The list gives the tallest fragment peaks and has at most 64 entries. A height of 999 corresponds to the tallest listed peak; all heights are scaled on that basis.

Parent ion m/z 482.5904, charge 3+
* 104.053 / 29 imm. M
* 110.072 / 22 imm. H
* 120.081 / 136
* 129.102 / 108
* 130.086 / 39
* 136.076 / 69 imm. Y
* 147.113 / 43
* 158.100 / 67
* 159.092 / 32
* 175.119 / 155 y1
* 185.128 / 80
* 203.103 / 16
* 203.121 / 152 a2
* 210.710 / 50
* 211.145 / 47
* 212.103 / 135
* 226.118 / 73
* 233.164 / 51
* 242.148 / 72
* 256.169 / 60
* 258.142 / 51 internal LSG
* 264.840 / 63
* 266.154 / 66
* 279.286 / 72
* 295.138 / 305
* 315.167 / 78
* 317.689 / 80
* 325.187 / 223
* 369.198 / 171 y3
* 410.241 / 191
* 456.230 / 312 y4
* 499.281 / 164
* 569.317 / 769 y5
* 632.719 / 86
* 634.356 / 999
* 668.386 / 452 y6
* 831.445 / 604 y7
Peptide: MVGVVEYVLSGHR
Conf.: almost certain
Alternatives: none found
Modified residues: none; Monoisotopic mass: 1444.7497 Da; Intensity explained: 46%; Source protein: Uncharacterized protein (CHLRE_11g477850v5, A0A2K3D8G2); Protein positions: 584-596; Taxon: Chlamydomonas reinhardtii; Measured neutral mass: 1444.749 Da; Order not shown by the fragments: M1-E6, G11-H12

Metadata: The sample material stems from Chlamydomonas reinhardtii. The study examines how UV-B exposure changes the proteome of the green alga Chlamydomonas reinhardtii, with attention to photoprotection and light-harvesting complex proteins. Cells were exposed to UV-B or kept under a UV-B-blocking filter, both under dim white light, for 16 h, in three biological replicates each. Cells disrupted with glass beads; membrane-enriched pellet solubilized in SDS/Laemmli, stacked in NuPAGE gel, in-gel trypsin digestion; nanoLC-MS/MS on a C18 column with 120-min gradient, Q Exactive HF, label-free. Experimental condition: material: cells, membrane-enriched pellet; treatment: control (UV-B blocked); time: 16 h; medium: High Salt Medium. Digestion: trypsin. The mass spectrometer used for acquisition was Q Exactive HF.